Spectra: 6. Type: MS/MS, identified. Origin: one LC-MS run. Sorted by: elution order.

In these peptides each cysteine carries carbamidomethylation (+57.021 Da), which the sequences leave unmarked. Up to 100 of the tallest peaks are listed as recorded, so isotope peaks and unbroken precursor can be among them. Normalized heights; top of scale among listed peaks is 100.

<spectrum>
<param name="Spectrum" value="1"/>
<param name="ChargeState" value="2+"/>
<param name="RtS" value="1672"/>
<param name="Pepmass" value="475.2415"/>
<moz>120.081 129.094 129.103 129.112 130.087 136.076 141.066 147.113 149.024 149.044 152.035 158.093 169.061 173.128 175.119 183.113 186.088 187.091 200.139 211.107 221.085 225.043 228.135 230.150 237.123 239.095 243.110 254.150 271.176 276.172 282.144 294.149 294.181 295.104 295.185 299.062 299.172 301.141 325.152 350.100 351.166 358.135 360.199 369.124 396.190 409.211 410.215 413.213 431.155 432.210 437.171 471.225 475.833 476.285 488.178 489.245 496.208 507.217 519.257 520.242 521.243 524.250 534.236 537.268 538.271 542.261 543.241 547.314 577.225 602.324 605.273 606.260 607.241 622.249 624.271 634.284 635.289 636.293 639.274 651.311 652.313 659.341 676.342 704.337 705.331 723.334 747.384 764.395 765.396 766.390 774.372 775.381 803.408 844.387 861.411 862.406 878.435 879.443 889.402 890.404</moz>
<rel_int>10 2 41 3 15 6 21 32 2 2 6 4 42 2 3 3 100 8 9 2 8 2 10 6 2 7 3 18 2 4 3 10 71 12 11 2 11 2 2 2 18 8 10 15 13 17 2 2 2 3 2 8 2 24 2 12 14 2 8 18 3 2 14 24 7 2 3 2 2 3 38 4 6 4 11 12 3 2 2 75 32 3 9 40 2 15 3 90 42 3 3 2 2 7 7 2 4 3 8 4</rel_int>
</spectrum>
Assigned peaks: y1 +K = 147.11, y2 +F = 294.18, y3 +D = 409.21, y4 +Q = 537.27, y5 +N = 651.31, y6 +L = 764.40, y7 +N = 878.44, b2 +AN = 186.09, b3 +L = 299.17, b4 +N = 413.21, y1-H2O = 129.10, y1-NH3 = 130.09, y2-H2O = 276.17, y4-H2O = 519.26, y4-NH3 = 520.24, y5-NH3 = 634.28, y7-NH3 = 861.41, b2-NH3 = 169.06, b3-NH3 = 282.14, b4-NH3 = 396.19, b5-NH3 = 524.25, b6-NH3 = 639.27, a2 = 158.09, a3 = 271.18, internal-NL-CO = 200.14, internal-NL = 228.14, internal-NQ = 243.11, internal-NQD = 358.14, imm(F) = 120.08, b2 isotope = 187.09, y2 isotope = 295.19, y3 isotope = 410.22, y4-NH3 isotope = 521.24, y4 isotope = 538.27, y5-NH3 isotope = 635.29, y5-NH3 2nd isotope = 636.29, y5 isotope = 652.31, y6 isotope = 765.40, y7 isotope = 879.44
Peptide: ANLNQDFK (99%)
Mass error: +2.1 ppm | Matched intensity: 63% | Cleavages seen: 7 of 7 | Organism: Homo sapiens

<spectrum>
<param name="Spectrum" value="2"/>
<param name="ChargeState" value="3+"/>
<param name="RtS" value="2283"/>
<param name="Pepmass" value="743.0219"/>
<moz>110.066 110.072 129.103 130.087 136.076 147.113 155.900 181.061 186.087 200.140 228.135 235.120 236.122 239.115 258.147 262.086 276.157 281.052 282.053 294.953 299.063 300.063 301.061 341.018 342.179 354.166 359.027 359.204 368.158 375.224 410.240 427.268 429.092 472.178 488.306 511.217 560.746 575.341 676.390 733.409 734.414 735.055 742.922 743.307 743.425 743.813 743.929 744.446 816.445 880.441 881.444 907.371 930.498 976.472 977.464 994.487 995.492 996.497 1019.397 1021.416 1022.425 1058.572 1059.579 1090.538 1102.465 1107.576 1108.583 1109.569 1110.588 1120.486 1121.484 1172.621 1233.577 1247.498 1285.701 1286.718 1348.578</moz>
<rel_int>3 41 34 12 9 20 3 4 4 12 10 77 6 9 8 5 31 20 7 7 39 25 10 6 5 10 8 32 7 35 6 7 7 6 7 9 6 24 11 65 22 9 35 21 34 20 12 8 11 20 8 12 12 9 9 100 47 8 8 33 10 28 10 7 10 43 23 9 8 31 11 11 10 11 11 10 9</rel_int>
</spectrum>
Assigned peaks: y1 +K = 147.11, y2 +E = 276.16, y3 +V = 375.22, y4 +I = 488.31, y5 +S = 575.34, y6 +T = 676.39, y7 +G = 733.41, y8 +M(ox) = 880.44, y9 +N = 994.49, y10 +L = 1107.58, b2 +HP = 235.12, b8 = 907.37, b9 +N = 1021.42, b9^2+ = 511.22, b10 +V = 1120.49, b10^2+ = 560.75, b11 +L = 1233.58, y1-H2O = 129.10, y1-NH3 = 130.09, y2-H2O = 258.15, y8-CH4SO = 816.45, y9-CH4SO = 930.50, y9-H2O = 976.47, y9-NH3 = 977.46, y10-NH3 = 1090.54, b3-H2O = 354.17, b10-H2O = 1102.47, internal-LN-CO = 200.14, internal-LN = 228.14, internal-NM(ox) = 262.09, internal-AGNV = 342.18, imm(H) = 110.07, imm(Y) = 136.08, b2 isotope = 236.12, y7 isotope = 734.41, y8 isotope = 881.44, y9 isotope = 995.49, y9 2nd isotope = 996.50, b9 isotope = 1022.43, y10 isotope = 1108.58, b10 isotope = 1121.48
Peptide: HPHYDEAGNVLNM(ox)GTSIVEK (99%)
Mass error: +2.8 ppm | Matched intensity: 65% | Cleavages seen: 13 of 19 | Organism: Homo sapiens

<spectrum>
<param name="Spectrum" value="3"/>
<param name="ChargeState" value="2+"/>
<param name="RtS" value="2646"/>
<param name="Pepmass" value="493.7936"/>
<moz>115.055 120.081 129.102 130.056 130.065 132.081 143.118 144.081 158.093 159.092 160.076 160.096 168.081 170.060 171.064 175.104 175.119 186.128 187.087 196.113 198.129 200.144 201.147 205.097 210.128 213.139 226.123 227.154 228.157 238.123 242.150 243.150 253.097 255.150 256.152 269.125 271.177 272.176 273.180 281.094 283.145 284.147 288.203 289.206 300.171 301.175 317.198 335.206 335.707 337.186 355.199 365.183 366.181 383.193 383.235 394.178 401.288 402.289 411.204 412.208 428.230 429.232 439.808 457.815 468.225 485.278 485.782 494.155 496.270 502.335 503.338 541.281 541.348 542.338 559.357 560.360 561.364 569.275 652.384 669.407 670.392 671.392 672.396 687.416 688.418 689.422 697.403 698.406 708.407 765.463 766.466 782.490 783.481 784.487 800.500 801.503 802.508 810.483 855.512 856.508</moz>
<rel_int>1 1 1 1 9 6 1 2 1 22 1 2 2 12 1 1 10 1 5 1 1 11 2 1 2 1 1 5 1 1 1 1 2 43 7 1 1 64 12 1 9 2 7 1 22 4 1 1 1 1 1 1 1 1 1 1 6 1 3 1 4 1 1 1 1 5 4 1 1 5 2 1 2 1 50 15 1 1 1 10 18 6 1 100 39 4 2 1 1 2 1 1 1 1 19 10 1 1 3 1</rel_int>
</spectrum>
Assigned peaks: y1 +R = 175.12, y2 +L = 288.20, y3 +L = 401.29, y4 +T = 502.34, y5 +G = 559.36, y6 +Q = 687.42, y7 +L = 800.50, b2 +WL = 300.17, b3 +Q = 428.23, y1-NH3 = 158.09, y2-NH3 = 271.18, y5-H2O = 541.35, y6-H2O = 669.41, y6-NH3 = 670.39, y6-H2O^2+ = 335.21, y7-H2O = 782.49, y7-NH3 = 783.48, b3-NH3 = 411.20, b4-NH3 = 468.23, b5-NH3 = 569.28, a2 = 272.18, p-NH3^2+ = 485.28, internal-LQ = 242.15, imm(W) = 159.09, imm(W) isotope = 160.10, a2 isotope = 273.18, y2 isotope = 289.21, b2 isotope = 301.18, y6-H2O^2+ isotope = 335.71, y3 isotope = 402.29, b3-NH3 isotope = 412.21, b3 isotope = 429.23, p-NH3^2+ isotope = 485.78, y4 isotope = 503.34, y5 isotope = 560.36, y5 2nd isotope = 561.36, y6-NH3 isotope = 671.39, y6-NH3 2nd isotope = 672.40, y6 isotope = 688.42, y6 2nd isotope = 689.42, y7-NH3 isotope = 784.49, y7 isotope = 801.50, y7 2nd isotope = 802.51
Peptide: WLQGTLLR (99%)
Mass error: +1.8 ppm | Matched intensity: 75% | Cleavages seen: 7 of 7 | Organism: Homo sapiens

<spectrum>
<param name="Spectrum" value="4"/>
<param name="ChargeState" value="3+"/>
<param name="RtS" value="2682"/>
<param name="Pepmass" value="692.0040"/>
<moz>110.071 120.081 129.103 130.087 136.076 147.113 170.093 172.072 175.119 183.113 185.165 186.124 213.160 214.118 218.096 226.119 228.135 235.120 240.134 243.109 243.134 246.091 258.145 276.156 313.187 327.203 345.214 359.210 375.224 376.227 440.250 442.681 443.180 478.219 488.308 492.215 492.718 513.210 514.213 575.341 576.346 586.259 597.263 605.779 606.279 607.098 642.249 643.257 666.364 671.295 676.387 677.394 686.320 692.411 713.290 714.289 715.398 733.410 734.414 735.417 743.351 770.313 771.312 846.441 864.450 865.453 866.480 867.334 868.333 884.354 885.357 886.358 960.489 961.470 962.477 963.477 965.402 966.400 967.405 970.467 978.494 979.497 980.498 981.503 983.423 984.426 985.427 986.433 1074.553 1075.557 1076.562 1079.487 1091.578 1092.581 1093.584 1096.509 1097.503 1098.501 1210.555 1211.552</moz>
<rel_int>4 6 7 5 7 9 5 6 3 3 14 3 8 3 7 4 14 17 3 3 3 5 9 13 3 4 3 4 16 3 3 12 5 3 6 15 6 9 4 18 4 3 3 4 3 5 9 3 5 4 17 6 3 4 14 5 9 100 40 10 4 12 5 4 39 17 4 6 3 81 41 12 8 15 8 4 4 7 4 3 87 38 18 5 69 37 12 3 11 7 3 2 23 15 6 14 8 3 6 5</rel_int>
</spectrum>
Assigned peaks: y1 +K = 147.11, y2 +E = 276.16, y3 +V = 375.22, y4 +I = 488.31, y5 +S = 575.34, y6 +T = 676.39, y7 +G = 733.41, y8 +M = 864.45, y9 +N = 978.49, y10 +L = 1091.58, b2 +PH = 235.12, b4 +YD = 513.21, b5 +E = 642.25, b6 +A = 713.29, b7 +G = 770.31, b8 +N = 884.35, b8^2+ = 442.68, b9 +V = 983.42, b9^2+ = 492.22, b10 +L = 1096.51, b11 +N = 1210.56, b11^2+ = 605.78, b12^2+ +M = 671.30, y1-H2O = 129.10, y1-NH3 = 130.09, y2-H2O = 258.15, y7-H2O = 715.40, y8-H2O = 846.44, y9-H2O = 960.49, y9-NH3 = 961.47, y10-NH3 = 1074.55, b8-NH3 = 867.33, b9-NH3 = 966.40, b10-NH3 = 1079.49, b11-NH3^2+ = 597.26, internal-GN = 172.07, internal-VL-CO = 185.17, internal-NV-CO = 186.12, internal-VL = 213.16, internal-NV = 214.12, internal-NM-CO = 218.10, internal-LN = 228.14, internal-AGN = 243.11, internal-NM = 246.09, internal-NVL = 327.20, imm(H) = 110.07, imm(Y) = 136.08, y3 isotope = 376.23, b8^2+ isotope = 443.18, b9^2+ isotope = 492.72, b4 isotope = 514.21, y5 isotope = 576.35, b11^2+ isotope = 606.28, b5 isotope = 643.26, y6 isotope = 677.39, b6 isotope = 714.29, y7 isotope = 734.41, y7 2nd isotope = 735.42, b7 isotope = 771.31, y8 isotope = 865.45, b8-NH3 isotope = 868.33, b8 isotope = 885.36, b8 2nd isotope = 886.36, y9-NH3 isotope = 962.48, y9-NH3 2nd isotope = 963.48, b9-NH3 isotope = 967.41, y9 isotope = 979.50, y9 2nd isotope = 980.50, y9 3rd isotope = 981.50, b9 isotope = 984.43, b9 2nd isotope = 985.43, b9 3rd isotope = 986.43, y10-NH3 isotope = 1075.56, y10-NH3 2nd isotope = 1076.56, y10 isotope = 1092.58, y10 2nd isotope = 1093.58, b10 isotope = 1097.50, b10 2nd isotope = 1098.50, b11 isotope = 1211.55
Peptide: PHYDEAGNVLNMGTSIVEK (99%)
Mass error: +3.1 ppm | Matched intensity: 93% | Cleavages seen: 16 of 18 | Organism: Homo sapiens

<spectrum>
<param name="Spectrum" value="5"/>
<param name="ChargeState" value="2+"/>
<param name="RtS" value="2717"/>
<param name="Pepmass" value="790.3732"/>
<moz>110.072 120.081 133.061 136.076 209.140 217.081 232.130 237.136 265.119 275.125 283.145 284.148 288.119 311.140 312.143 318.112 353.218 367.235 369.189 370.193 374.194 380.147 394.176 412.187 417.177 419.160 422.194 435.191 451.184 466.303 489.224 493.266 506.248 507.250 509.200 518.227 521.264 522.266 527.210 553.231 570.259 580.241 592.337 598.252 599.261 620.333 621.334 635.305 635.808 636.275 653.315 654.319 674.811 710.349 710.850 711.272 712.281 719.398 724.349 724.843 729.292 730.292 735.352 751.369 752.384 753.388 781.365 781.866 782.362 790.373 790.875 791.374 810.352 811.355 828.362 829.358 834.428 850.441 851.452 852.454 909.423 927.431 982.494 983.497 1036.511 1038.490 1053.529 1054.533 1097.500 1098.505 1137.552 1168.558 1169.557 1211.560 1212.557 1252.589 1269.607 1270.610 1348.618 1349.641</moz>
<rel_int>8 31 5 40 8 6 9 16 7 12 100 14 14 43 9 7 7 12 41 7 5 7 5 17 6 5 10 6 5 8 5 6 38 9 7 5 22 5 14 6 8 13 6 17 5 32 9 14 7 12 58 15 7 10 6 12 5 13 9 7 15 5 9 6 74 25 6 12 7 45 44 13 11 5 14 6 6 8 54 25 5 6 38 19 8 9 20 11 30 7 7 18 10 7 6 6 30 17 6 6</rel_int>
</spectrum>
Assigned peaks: y1 +N = 133.06, y2 +V = 232.13, y3 +H = 369.19, y4 +H = 506.25, y5 +F = 653.32, y6 +V = 752.38, y7 +V = 851.45, y8 +M = 982.49, y9 +A = 1053.53, y10 +D = 1168.56, y11 +T = 1269.61, y11^2+ = 635.31, b2 +FY = 311.14, b3 +T = 412.19, b4 +D = 527.21, b5 +A = 598.25, b6 +M = 729.29, b7 +V = 828.36, b8 +V = 927.43, b10 +FH = 1211.56, b11 +H = 1348.62, b11^2+ = 674.81, b12^2+ +V = 724.35, y4-NH3 = 489.22, y6-NH3 = 735.35, y7-NH3 = 834.43, y9-NH3 = 1036.51, y11-NH3 = 1252.59, b3-H2O = 394.18, b4-H2O = 509.20, b5-H2O = 580.24, b7-H2O = 810.35, b8-H2O = 909.42, a2 = 283.15, a5 = 570.26, p-H2O^2+ = 781.37, p-NH3^2+ = 781.87, p^2+ = 790.37, internal-HV-CO = 209.14, internal-TD = 217.08, internal-HV = 237.14, internal-YT = 265.12, internal-HH = 275.13, internal-TDA = 288.12, internal-DAM = 318.11, internal-HHV = 374.19, internal-YTD = 380.15, internal-DAMV = 417.18, internal-TDAM = 419.16, internal-FHH = 422.19, internal-YTDA = 451.18, internal-VFHH = 521.26, imm(H) = 110.07, imm(F) = 120.08, imm(Y) = 136.08, a2 isotope = 284.15, b2 isotope = 312.14, y3 isotope = 370.19, y4 isotope = 507.25, internal-VFHH isotope = 522.27, b5 isotope = 599.26, y11^2+ isotope = 635.81, y5 isotope = 654.32, b6 isotope = 730.29, y6 isotope = 753.39, p-NH3^2+ isotope = 782.36, p^2+ isotope = 790.88, p^2+ 2nd isotope = 791.37, b7-H2O isotope = 811.36, b7 isotope = 829.36, y7 isotope = 852.45, y8 isotope = 983.50, y9 isotope = 1054.53, y10 isotope = 1169.56, b10 isotope = 1212.56, y11 isotope = 1270.61
Peptide: FYTDAMVVFHHVN (99%)
Mass error: +1.8 ppm | Matched intensity: 84% | Cleavages seen: 11 of 12 | Organism: Homo sapiens

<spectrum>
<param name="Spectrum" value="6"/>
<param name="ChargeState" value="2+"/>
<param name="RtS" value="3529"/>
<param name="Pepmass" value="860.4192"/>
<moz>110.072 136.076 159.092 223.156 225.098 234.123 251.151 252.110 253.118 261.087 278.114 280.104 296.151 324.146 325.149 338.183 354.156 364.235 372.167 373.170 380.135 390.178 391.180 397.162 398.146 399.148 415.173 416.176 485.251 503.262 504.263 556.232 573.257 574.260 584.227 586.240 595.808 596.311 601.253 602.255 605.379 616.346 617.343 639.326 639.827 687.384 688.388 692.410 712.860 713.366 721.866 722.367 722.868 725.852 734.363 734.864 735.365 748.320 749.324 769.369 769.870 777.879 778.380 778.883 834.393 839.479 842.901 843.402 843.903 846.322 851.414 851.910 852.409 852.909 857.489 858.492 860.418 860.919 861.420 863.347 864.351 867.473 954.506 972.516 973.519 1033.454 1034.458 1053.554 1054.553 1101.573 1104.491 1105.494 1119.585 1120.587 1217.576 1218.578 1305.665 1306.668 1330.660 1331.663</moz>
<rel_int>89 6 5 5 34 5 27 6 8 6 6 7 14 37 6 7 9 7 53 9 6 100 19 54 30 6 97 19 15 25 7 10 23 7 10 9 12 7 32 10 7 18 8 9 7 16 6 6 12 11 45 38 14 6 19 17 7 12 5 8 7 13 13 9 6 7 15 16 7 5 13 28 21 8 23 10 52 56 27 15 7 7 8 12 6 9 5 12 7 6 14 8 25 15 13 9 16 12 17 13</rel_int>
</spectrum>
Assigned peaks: y2 +SF = 253.12, y3 +H = 390.18, y4 +L = 503.26, y5 +L = 616.35, y6 +A = 687.38, y8 +GL = 857.49, y9 +D = 972.52, y10 +F = 1119.59, y11 +W = 1305.67, y12^2+ +H = 721.87, b2 +YN = 278.11, b3 +H = 415.17, b4 +W = 601.25, b5 +F = 748.32, b6 +D = 863.35, b8 +GL = 1033.45, b9 +A = 1104.49, b10 +L = 1217.58, b11 +L = 1330.66, b12^2+ +H = 734.36, b13^2+ +S = 777.88, y3-H2O = 372.17, y4-H2O = 485.25, y8-H2O = 839.48, y9-H2O = 954.51, y10-H2O = 1101.57, y12-H2O^2+ = 712.86, b2-NH3 = 261.09, b3-H2O = 397.16, b3-NH3 = 398.15, b4-NH3 = 584.23, b6-NH3 = 846.32, b12-NH3^2+ = 725.85, b13-NH3^2+ = 769.37, a4 = 573.26, p-H2O^2+ = 851.41, p-NH3^2+ = 851.91, p^2+ = 860.42, internal-LH-CO = 223.16, internal-HS = 225.10, internal-LH = 251.15, internal-NH = 252.11, internal-HW-CO = 296.15, internal-HW = 324.15, internal-LHS = 338.18, internal-LLH = 364.24, internal-HWFD = 586.24, imm(H) = 110.07, imm(Y) = 136.08, imm(W) = 159.09, internal-HW isotope = 325.15, y3-H2O isotope = 373.17, y3 isotope = 391.18, b3-NH3 isotope = 399.15, b3 isotope = 416.18, y4 isotope = 504.26, a4 isotope = 574.26, b4 isotope = 602.26, y6 isotope = 688.39, y12-H2O^2+ isotope = 713.37, y12^2+ isotope = 722.37, y12^2+ 2nd isotope = 722.87, b12^2+ isotope = 734.86, b12^2+ 2nd isotope = 735.37, b5 isotope = 749.32, b13-NH3^2+ isotope = 769.87, b13^2+ isotope = 778.38, b13^2+ 2nd isotope = 778.88, p-NH3^2+ isotope = 852.41, p-NH3^2+ 2nd isotope = 852.91, y8 isotope = 858.49, p^2+ isotope = 860.92, p^2+ 2nd isotope = 861.42, b6 isotope = 864.35, y9 isotope = 973.52, b8 isotope = 1034.46, b9 isotope = 1105.49, y10 isotope = 1120.59, b10 isotope = 1218.58, y11 isotope = 1306.67, b11 isotope = 1331.66
Peptide: YNHWFDGLALLHSF (99%)
Mass error: +1.9 ppm | Matched intensity: 90% | Cleavages seen: 11 of 13 | Organism: Homo sapiens

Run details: Organism(s): Homo sapiens. MS2 fragmentation method: HCD.